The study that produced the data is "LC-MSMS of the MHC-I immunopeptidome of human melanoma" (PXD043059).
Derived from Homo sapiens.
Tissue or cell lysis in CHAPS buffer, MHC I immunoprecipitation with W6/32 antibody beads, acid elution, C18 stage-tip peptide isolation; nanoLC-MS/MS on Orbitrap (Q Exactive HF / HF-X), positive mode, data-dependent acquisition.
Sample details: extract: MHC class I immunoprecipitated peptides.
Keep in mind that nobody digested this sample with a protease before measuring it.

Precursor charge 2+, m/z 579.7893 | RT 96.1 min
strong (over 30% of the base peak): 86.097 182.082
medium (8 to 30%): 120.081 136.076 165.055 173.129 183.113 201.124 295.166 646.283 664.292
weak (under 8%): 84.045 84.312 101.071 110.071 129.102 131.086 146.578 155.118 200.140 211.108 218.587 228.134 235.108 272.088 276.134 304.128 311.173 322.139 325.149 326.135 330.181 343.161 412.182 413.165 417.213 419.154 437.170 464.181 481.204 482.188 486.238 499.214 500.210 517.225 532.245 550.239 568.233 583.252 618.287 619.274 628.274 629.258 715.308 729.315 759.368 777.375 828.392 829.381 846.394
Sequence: QVDSSFLSLY (almost certain)
Modified residues: none | Elemental formula: C53H79N11O18 | Backbone bonds with an ion: 7 of 9 | Precursor neutral mass: 1157.564 Da | Order not fixed by the main ion series: Q1-V2
Peak annotations:
ion	m/z
Imm-Q-NH3	84.045
Imm-L/I	86.097
a1	101.071
Imm-F	120.081
Imm-Y	136.076
int. LS-CO	173.129
y1	182.082
int. LS-H2O	183.113
a2	200.140
int. LS	201.124
b2-NH3	211.108
b2	228.134
int. SF	235.108
y2	295.166
int. SSF-H2O	304.128
int. SSF	322.139
b3-H2O	325.149
b3-NH3	326.135
b3	343.161
b4-H2O	412.182
b4-NH3	413.165
b5-H2O	499.214
b5	517.225
b6-H2O	646.283
b6	664.292
b7-H2O	759.368
b7	777.375
b8-H2O	846.394